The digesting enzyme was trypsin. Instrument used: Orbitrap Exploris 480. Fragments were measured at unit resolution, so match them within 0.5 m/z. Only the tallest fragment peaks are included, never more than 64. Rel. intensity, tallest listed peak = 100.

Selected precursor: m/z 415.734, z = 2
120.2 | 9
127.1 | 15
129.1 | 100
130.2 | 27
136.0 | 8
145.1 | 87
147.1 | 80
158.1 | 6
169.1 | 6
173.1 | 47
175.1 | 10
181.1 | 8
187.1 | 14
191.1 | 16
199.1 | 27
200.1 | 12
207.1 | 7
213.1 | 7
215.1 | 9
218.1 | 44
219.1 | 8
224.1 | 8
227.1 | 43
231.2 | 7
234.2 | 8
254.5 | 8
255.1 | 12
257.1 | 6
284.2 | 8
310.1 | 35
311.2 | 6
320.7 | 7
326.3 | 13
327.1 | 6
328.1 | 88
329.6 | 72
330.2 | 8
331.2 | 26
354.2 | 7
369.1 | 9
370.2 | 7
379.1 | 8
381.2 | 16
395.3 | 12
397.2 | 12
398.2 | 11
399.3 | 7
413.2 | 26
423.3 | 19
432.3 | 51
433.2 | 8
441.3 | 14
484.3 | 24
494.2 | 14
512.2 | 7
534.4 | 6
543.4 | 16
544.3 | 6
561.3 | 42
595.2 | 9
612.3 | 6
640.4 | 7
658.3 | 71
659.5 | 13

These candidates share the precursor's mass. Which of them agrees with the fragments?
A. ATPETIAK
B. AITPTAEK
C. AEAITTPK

A, namely ATPETIAK. Matched b and y fragment ions: 9 for A, 2 for B and 2 for C.

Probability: 0.99
Peak identities: y1-H2O (129.1), a2 (145.1), y1 (147.1), b2 (173.1), y2 (218.1), y6²⁺ (329.6), y3 (331.2), b4-H2O (381.2), y4 (432.3), y4+i (433.2), y5 (561.3), b6-H2O (595.2), y6-H2O (640.4), y6 (658.3), y6+i (659.5)